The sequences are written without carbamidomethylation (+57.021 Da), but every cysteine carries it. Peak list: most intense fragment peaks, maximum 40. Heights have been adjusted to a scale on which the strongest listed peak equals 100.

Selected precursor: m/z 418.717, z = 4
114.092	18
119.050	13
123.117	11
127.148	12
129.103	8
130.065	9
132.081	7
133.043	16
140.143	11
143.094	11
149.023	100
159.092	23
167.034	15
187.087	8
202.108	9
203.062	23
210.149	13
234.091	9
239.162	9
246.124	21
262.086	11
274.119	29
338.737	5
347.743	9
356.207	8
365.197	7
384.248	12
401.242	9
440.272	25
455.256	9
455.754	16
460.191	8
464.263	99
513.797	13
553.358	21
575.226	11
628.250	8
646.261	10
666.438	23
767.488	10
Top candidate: SWWDAVCTLIHRK (confidence 99%)
Modifications: only the fixed ones
Elemental formula: C76H114N22O19S
Explained intensity: 54%
Observed mass: 1670.839 Da
Residues the ladder does not order: S1-W2, W3-D4, H11-K13
What each peak is: y3 at 440.272, y4 at 553.358, y5 at 666.438, y6 at 767.488, y6^2 at 384.248, y7^2 at 464.263, y8^2 at 513.797, b2 at 274.119, b4 at 575.226, b5 at 646.261, y1-H2O at 129.103, y7-H2O^2 at 455.256, y7-NH3^2 at 455.754, b5-H2O at 628.250, a2 at 246.124, internal CT-CO at 234.091, internal CT at 262.086, immonium C(cam) at 133.043, immonium W at 159.092

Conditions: Material from Homo sapiens was analysed. Recorded for this sample: extract: K-GG peptide immunoprecipitation; treatment: none. Digestion of the proteins employed trypsin. Acquired with HCD fragmentation.